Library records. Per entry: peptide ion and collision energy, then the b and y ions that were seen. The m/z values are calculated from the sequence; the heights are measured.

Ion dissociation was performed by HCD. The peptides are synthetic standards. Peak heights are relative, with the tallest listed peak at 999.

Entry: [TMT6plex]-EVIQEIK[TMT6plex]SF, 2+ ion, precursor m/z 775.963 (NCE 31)
359.2128 / 699 b1
458.2812 / 709 b2
571.3653 / 609 b3
610.3762 / 450 y3
649.9078 / 999 b7++
693.4238 / 529 b8++
699.4238 / 450 b4
723.4603 / 460 y4
828.4664 / 749 b5
852.5028 / 450 y5
941.5505 / 420 b6
980.5614 / 649 y6
1093.6455 / 639 y7
1192.7139 / 490 y8

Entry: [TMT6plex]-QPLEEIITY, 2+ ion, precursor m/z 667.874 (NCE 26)
182.0812 / 90 y1
283.1288 / 400 y2
358.2288 / 60 b1
396.2129 / 30 y3
568.3656 / 50 b3
697.4082 / 80 b4
826.4508 / 799 b5
939.5349 / 999 b6
1052.6189 / 629 b7
1153.6666 / 30 b8

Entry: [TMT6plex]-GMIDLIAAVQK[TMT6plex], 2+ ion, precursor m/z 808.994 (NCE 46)
287.1917 / 270 b1
376.2757 / 180 y1
418.2321 / 320 b2
486.3262 / 20 y7++
504.3343 / 130 y2
531.3162 / 100 b3
603.4027 / 60 y3
646.3431 / 999 b4
674.4398 / 50 y4
745.4769 / 50 y5
759.4272 / 300 b5
858.5610 / 10 y6
872.5113 / 130 b6
943.5484 / 100 b7
1014.5855 / 40 b8

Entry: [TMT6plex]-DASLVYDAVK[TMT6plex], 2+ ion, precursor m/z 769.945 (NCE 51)
345.1971 / 999 b1
376.2757 / 200 y1
416.2343 / 569 b2
475.3441 / 40 y2
503.2663 / 999 b3
546.3813 / 50 y3
616.3503 / 290 b4
661.4082 / 10 y4
715.4188 / 70 b5
993.5090 / 30 b7

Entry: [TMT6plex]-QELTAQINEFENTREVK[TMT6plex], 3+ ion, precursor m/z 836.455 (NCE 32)
358.2288 / 888 b1
376.2757 / 777 y1
475.3441 / 444 y2
487.2714 / 999 b2
488.2929 / 777 y6++
600.3555 / 555 b3
604.3867 / 333 y3
626.3484 / 666 y8++
701.4031 / 444 b4
747.8911 / 222 y10++
772.4402 / 444 b5
804.4332 / 222 y11++
868.4625 / 222 y12++
900.4988 / 666 b6
903.9810 / 222 y13++
954.5048 / 444 y14++
1011.0469 / 333 y15++
1013.5829 / 222 b7
1066.5447 / 111 b16++
1075.5682 / 333 y16++
1256.6685 / 111 b9

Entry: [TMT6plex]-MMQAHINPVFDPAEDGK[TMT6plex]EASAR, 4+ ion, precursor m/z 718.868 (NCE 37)
175.1190 / 80 y1
246.1561 / 10 y2
361.2107 / 30 b1
404.2252 / 60 y4
414.7065 / 460 b5++
471.2486 / 80 b6++
474.2772 / 290 y7++
492.2512 / 60 b2
528.2700 / 250 b7++
531.7907 / 50 y8++
576.7964 / 60 b8++
596.3120 / 20 y9++
620.3098 / 240 b3
626.3306 / 20 b9++
631.8306 / 20 y10++
680.3569 / 999 y11++
691.3469 / 609 b4
737.8704 / 60 y12++
757.3783 / 40 b11++
811.4046 / 150 y13++
828.4058 / 150 b5
860.9388 / 50 y14++
909.4652 / 230 y15++
941.4899 / 30 b6
947.5472 / 70 y7
966.4866 / 70 y16++
1023.0287 / 10 y17++
1055.5327 / 30 b7
1062.5741 / 20 y8
1191.6167 / 20 y9
1262.6538 / 10 y10
1359.7065 / 100 y11
1474.7335 / 20 y12
1621.8019 / 20 y13

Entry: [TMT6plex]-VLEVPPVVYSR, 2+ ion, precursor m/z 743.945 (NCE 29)
175.1190 / 120 y1
329.2386 / 629 b1
425.2143 / 10 y3
442.3227 / 280 b2
571.3653 / 649 b3
670.4337 / 879 b4
720.4039 / 50 y6
767.4865 / 20 b5
817.4567 / 999 y7
916.5251 / 440 y8
963.6076 / 130 b7
1045.5676 / 270 y9
1062.6760 / 140 b8
1158.6517 / 719 y10
1225.7394 / 30 b9
1312.7714 / 60 b10

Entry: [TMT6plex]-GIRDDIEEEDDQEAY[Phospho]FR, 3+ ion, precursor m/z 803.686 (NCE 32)
175.1190 / 180 y1
278.6920 / 30 b3++
287.1917 / 20 b1
322.1874 / 80 y2
336.2055 / 170 b4++
393.7190 / 999 b5++
400.2757 / 10 b2
450.2610 / 90 b6++
514.7823 / 260 b7++
565.2170 / 100 y3
579.3036 / 250 b8++
636.2542 / 250 y4
643.8250 / 200 b9++
671.4038 / 10 b4
701.3384 / 519 b10++
758.8519 / 769 b11++
765.2968 / 80 y5
786.4307 / 30 b5
822.8812 / 210 b12++
887.4025 / 240 b13++
893.3553 / 90 y6
922.9210 / 120 b14++
1008.3823 / 200 y7
1044.4358 / 80 b15++
1117.9701 / 60 b16++
1123.4092 / 90 y8
1252.4518 / 40 y9
1381.4944 / 20 y10
1510.5370 / 30 y11
1623.6211 / 80 y12
1738.6479 / 20 y13

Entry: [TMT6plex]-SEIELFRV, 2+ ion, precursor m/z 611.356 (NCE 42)
118.0863 / 30 y1
274.1874 / 100 y2
317.2022 / 170 b1
421.2558 / 60 y3
446.2448 / 539 b2
534.3398 / 180 y4
552.8162 / 110 b7++
559.3289 / 390 b3
663.3824 / 40 y5
688.3715 / 999 b4
776.4665 / 90 y6
801.4556 / 360 b5
905.5091 / 40 y7
948.5240 / 90 b6